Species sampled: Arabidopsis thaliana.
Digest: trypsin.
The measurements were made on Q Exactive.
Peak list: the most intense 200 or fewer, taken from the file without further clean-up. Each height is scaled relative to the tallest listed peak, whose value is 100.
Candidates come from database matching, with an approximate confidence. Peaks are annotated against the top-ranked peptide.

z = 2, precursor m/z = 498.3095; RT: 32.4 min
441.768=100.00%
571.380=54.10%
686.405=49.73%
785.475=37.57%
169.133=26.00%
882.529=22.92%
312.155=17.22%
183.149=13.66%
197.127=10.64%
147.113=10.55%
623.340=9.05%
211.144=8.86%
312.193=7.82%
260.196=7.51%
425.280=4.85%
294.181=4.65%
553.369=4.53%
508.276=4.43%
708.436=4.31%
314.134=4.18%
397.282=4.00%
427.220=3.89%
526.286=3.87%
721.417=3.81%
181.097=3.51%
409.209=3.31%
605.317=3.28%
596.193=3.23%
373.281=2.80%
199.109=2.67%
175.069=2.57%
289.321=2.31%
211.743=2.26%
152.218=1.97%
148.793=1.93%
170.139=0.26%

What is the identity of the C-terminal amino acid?
Lysine, symbol K.

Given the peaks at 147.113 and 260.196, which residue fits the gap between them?
Between the peaks lies a gap of 113.083, matching leucine or isoleucine (L/I), for which the residue mass is 113.084.

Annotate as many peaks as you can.
- y1, 147.11
- y2, 260.20
- y3, 373.28
- y5, 571.38
- y6, 686.41
- y7, 785.48
- y8, 882.53
- y8++, 441.77
- b2, 211.14
- b6, 623.34
- y5-H2O, 553.37
- a2, 183.15
- internal PV-CO, 169.13
- internal PT-H2O, 181.10
- internal PV, 197.13
- internal PT, 199.11
- internal PTL-H2O, 294.18
- internal PVD, 312.16
- internal PTL, 312.19
- internal DPT, 314.13
- internal PVDP, 409.21
- internal DPTL, 427.22
- internal PV-CO M+1, 170.14

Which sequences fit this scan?
LPVDPTLLK [confident]

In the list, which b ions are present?
b2 and b6.